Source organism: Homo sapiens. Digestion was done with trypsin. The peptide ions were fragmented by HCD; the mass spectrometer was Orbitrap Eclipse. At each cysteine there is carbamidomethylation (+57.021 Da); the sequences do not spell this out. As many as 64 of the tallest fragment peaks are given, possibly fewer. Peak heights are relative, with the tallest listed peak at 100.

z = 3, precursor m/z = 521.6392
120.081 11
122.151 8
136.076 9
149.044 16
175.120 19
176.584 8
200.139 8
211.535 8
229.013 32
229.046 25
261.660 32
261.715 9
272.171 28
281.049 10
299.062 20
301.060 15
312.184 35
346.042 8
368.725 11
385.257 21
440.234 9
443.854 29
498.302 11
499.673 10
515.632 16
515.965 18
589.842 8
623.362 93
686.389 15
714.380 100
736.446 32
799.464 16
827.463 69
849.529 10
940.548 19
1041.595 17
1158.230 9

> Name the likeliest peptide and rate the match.
1) RLDLSELLTHIPR - very high

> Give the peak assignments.
175.12 (y1); 261.66 (y4(2+)); 272.17 (y2); 312.18 (y5(2+)); 368.73 (y6(2+)); 385.26 (y3); 498.30 (b4); 515.63 (prec-H2O(3+)); 515.97 (prec-NH3(3+)); 589.84 (y10(2+)); 623.36 (y5); 686.39 (b12-NH3(2+)); 714.38 (b6); 736.45 (y6); 799.46 (a7); 827.46 (b7); 849.53 (y7); 940.55 (b8); 1041.60 (b9)

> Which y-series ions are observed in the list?
y1, y2, y3, y4, y5, y6, y7 and y10.

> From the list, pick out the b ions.
b4, b6, b7, b8 and b9.